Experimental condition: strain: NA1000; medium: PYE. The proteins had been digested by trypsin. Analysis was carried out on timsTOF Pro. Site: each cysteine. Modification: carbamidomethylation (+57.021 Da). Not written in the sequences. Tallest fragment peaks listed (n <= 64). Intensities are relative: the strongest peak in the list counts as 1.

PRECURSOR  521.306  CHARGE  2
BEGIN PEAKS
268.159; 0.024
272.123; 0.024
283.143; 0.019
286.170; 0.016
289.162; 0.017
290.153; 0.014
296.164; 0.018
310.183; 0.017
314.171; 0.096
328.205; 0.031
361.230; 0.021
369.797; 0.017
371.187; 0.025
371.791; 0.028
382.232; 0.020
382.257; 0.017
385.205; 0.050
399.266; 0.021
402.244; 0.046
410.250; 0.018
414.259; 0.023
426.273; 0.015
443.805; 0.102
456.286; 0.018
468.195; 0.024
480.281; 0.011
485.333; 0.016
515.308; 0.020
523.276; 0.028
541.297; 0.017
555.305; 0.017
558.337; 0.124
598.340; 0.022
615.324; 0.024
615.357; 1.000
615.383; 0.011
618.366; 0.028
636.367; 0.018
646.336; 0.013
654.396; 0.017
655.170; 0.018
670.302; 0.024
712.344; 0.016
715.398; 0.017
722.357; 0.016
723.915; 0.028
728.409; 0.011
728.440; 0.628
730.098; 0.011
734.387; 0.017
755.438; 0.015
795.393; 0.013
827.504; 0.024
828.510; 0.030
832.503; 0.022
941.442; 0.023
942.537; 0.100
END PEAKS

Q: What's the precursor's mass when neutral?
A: Using (m/z − 1.00728) × 2, the mass is 1040.597 Da.

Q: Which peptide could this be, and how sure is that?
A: VDVIGGVLNR
Estimated probability: 99%

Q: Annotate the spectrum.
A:
- 615.357: y6
- 728.440: y7
- 558.337: y5
- 942.537: y9
- 314.171: b3
- 385.205: DVIG internal
- 402.244: y3
- 827.504: y8
- 414.259: y8^2+
- 296.164: b3-H2O
- 289.162: y2
- 541.297: b6